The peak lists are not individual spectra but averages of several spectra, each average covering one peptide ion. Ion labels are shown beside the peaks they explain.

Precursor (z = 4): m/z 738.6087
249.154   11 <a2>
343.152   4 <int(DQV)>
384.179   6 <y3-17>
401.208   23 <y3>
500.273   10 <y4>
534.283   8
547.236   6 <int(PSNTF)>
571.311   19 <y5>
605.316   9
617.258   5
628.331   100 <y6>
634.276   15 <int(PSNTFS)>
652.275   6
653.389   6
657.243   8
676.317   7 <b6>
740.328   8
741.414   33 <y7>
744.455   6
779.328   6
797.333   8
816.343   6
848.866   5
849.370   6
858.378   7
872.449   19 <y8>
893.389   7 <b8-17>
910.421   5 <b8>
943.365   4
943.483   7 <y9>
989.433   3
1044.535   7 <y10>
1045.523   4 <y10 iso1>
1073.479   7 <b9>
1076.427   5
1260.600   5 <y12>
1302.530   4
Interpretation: YIPSNTFSYYDQVLDTTAMLGAVPER (prob. 0.90)
Elemental formula: C133H199N31O43S | Theoretical neutral mass: 2950.4059 Da | Backbone bonds with an ion: 12 of 25 | Residues the ladder does not order: Y1-T6, F7-S8, Y10-L14, D15-T16, P24-R26

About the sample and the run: Material from Zea mays was analysed. Fragmentation technique: CID.